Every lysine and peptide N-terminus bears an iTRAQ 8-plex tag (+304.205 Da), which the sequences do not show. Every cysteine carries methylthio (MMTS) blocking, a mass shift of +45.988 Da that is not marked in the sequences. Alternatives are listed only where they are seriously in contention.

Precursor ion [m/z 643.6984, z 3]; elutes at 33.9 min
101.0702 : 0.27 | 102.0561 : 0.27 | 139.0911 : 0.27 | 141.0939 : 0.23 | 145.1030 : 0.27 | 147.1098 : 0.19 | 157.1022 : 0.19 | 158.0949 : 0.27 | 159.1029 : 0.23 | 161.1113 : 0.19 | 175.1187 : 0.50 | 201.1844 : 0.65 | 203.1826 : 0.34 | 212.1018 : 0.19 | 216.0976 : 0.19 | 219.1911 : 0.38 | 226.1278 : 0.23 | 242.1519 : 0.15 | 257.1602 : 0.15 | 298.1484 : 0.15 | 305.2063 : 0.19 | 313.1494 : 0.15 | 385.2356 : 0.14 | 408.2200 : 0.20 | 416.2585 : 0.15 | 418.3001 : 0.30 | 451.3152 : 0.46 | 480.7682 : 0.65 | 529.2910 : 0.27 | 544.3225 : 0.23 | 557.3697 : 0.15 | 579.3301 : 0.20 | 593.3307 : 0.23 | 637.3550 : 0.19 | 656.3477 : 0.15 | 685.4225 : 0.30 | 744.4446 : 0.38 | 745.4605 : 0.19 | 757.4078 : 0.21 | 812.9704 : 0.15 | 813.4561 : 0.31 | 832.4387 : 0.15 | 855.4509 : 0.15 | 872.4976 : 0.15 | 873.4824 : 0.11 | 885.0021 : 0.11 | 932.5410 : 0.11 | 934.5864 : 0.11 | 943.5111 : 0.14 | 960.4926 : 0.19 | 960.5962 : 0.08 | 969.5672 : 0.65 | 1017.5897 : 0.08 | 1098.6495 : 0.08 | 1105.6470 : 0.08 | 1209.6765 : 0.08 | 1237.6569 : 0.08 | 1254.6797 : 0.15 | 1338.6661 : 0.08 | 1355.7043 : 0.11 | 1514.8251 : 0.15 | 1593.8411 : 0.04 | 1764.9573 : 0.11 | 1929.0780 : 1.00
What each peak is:
| m/z | ion |
|---|---|
| 101.0702 | imm Q |
| 102.0561 | imm E |
| 158.0949 | y1-NH3 |
| 175.1187 | y1 |
| 242.1519 | internal AAV |
| 257.1602 | y2-NH3 |
| 313.1494 | internal PQS |
| 416.2585 | y4 |
| 418.3001 | b1 |
| 480.7682 | b5^2 |
| 529.2910 | b6^2 |
| 544.3225 | y5 |
| 557.3697 | b2-NH3 |
| 593.3307 | b7^2 |
| 685.4225 | b3-NH3 |
| 744.4446 | y7 |
| 757.4078 | b10^2 |
| 872.4976 | y8 |
| 943.5111 | b5-NH3 |
| 1254.6797 | b8-H2O |
| 1338.6661 | y12-NH3 |
| 1355.7043 | y12 |
| 1929.0780 | p |
Rank 1: LRQEEPQSLQAAVR
How sure: 99%
Runners-up: none in contention
Modifications: only the fixed ones; Calculated monoisotopic mass: 1928.0746 Da; Precursor mass error: -0.7 ppm; Backbone bonds with an ion: 8 of 13; Protein match: Protein PML (PML, P29590); Residues: 359-372; Taxon: Homo sapiens

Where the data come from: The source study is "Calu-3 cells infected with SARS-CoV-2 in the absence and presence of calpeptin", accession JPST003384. The sample comes from Homo sapiens. Sample conditions: strain: Calu-3; material: cells. Digestion was done with trypsin. Acquired on TripleTOF 5600.